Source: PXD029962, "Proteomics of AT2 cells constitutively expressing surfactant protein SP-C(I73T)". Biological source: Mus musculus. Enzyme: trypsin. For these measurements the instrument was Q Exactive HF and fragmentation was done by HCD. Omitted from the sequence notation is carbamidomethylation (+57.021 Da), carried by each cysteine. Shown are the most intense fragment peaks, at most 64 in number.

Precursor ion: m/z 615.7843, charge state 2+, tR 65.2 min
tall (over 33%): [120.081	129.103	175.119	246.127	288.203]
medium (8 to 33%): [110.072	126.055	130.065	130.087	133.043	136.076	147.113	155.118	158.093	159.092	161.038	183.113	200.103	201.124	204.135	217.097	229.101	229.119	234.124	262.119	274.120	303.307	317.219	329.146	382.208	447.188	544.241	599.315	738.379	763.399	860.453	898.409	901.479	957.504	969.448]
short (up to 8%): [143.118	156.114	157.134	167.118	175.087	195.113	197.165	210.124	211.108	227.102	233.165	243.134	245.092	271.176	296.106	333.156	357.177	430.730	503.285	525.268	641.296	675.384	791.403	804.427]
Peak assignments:
- y1, 175.119
- y2, 288.203
- y6, 738.379
- y7, 898.409
- y8, 969.448
- b2, 262.119
- b3, 333.156
- y1-17, 158.093
- y2-17, 271.176
- b2-17, 245.092
- a2, 234.124
- F immonium, 120.081
- C(cam) immonium, 133.043
- Y immonium, 136.076
Best candidate: NFACYTADIR - 99%
Theoretical neutral mass: 1229.5499 Da; Precursor error: +3.4 ppm; Explained intensity: 36%; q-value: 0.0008; From protein: Antiviral innate immune response receptor RIG-I (Rigi, Q6Q899); Position in protein: 816-825; Species: Mus musculus
Further peaks fit a co-eluting peptide: CIPPPYADLGK (2+, m/z 615.82): y1 147.113, y2 204.135, b2 274.120, y3 317.219, y5 503.285, y7 763.399, y8 860.453, y9 957.504